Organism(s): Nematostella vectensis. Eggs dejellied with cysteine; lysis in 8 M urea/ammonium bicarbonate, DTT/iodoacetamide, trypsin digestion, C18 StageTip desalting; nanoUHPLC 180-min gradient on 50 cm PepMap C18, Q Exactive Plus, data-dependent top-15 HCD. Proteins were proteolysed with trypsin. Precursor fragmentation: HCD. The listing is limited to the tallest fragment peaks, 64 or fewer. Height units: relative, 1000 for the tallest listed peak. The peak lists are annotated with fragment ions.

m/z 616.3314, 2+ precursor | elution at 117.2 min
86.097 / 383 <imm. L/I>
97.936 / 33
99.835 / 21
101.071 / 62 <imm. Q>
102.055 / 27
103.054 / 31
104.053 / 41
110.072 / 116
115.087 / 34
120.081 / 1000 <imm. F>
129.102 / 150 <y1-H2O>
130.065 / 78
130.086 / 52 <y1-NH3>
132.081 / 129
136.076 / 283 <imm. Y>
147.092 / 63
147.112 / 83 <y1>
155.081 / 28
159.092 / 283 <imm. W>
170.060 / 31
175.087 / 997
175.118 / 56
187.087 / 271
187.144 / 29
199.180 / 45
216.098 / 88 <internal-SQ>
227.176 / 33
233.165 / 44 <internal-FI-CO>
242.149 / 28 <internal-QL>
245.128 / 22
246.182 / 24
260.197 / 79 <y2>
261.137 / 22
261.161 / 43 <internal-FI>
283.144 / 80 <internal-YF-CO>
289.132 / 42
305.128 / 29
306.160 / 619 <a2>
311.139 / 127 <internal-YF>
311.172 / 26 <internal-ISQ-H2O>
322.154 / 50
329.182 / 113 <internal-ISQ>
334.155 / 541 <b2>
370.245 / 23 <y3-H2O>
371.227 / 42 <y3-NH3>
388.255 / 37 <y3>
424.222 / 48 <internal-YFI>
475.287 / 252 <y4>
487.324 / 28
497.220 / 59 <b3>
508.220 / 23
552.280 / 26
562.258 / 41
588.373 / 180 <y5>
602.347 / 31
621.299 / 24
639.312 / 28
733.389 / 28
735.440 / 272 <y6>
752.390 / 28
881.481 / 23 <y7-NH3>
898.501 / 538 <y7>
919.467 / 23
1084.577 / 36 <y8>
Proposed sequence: FWYFISQLK
Conf.: 99%
Modifications: none; Share of listed intensity explained: 69%; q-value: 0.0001; From protein: 60S ribosomal protein L18a (NEMVEDRAFT_v1g163400, A7RW50); Position in protein: 44-52; Organism: Nematostella vectensis; Neutral mass: 1230.648 Da